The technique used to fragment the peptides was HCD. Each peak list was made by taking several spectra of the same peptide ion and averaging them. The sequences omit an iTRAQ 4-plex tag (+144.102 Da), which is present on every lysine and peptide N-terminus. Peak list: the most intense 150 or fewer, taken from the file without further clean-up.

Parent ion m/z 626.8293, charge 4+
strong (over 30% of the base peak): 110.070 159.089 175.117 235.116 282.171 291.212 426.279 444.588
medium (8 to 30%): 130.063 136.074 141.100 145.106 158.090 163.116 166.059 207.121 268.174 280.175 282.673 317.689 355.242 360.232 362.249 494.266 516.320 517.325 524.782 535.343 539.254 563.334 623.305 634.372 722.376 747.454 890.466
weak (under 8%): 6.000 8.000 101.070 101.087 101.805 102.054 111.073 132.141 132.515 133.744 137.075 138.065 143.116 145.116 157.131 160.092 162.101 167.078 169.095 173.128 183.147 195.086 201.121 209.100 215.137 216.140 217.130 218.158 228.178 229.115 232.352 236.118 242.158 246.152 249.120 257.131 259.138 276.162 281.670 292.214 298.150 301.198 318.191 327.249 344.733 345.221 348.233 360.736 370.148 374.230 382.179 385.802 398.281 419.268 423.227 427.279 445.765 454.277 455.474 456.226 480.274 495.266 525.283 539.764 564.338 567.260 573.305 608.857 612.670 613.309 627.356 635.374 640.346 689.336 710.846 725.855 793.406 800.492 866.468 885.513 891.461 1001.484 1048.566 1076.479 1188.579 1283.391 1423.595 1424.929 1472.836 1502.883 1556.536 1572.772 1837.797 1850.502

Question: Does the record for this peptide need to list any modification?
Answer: Negative.

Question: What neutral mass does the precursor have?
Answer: M = (m/z − 1.00728) × 4 = 2503.288 Da.

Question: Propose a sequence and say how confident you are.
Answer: PIAHAIWDPHFGQPAVEAFTR (prob. 0.99)

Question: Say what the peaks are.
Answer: 101.070: Q immonium | 102.054: E immonium | 110.070: H immonium | 111.073: H immonium 13C | 141.100: PA-CO internal | 145.106: whole tag | 158.090: y1-NH3 | 159.089: W immonium | 160.092: W immonium 13C | 169.095: PA internal | 175.117: y1 | 201.121: VE-CO internal | 207.121: PH-CO internal | 209.100: AH internal | 229.115: VE internal | 235.116: PH internal | 236.118: PH internal 13C | 242.158: b1 | 249.120: FT internal | 259.138: y2-NH3 | 276.162: y2 | 282.171: b4++ | 282.673: b4++ 13C | 317.689: b5++ | 318.191: b5++ 13C | 327.249: a2 | 355.242: b2 | 374.230: b6++ | 382.179: PHF internal | 398.281: a3 | 423.227: y3 | 426.279: b3 | 427.279: b3 13C | 494.266: y4 | 495.266: y4 13C | 524.782: b8++ | 525.283: b8++ 13C | 535.343: a4 | 563.334: b4 | 564.338: b4 13C | 567.260: PHFGQ internal | 573.305: b9++ | 623.305: y5 | 634.372: b5 | 635.374: b5 13C | 722.376: y6 | 747.454: b6 | 793.406: y7 | 890.466: y8 | 891.461: y8 13C | 1001.484: y9-NH3 | 1048.566: b8

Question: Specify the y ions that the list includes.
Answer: y1, y2, y3, y4, y5, y6, y7 and y8.